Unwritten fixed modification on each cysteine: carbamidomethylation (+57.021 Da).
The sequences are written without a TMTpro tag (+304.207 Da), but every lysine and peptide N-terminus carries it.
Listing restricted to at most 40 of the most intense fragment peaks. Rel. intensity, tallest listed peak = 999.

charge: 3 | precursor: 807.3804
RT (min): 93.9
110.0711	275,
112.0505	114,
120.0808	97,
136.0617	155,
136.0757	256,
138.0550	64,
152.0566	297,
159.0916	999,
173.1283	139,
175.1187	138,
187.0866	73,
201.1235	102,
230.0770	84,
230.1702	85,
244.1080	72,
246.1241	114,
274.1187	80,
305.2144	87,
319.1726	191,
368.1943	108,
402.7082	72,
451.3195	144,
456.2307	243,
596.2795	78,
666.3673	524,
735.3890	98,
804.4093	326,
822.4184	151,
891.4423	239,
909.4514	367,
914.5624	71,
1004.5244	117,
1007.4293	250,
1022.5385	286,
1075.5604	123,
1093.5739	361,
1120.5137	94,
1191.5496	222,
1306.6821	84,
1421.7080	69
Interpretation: DDISTMFDALADQLDAM[+15.9949]LD (less likely); or DDISTM[+15.9949]FDALADQLDAMLD (less likely); or ECGEGFQYHYQFLGHSR as its M+1 isotope (less likely)
Neutral mass: 2419.119 Da
Fragment matches for the first candidate:
m/z 120.0808: F immonium
m/z 305.2144: cleaved tag
m/z 735.3890: b4
m/z 1007.4293: y9
m/z 1120.5137: y10
m/z 1191.5496: y11

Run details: Source species: Rattus norvegicus. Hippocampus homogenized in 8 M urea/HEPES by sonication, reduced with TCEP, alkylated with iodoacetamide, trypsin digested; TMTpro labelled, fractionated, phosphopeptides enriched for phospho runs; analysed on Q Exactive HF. Sample conditions: material: hippocampus; time: young adult (8 weeks old at start); extract: phosphopeptide enrichment; tmt mix: ethanol gavage and water gavage rats; fraction: 10. Proteolytic enzyme: trypsin. Spectrometer: Q Exactive HF.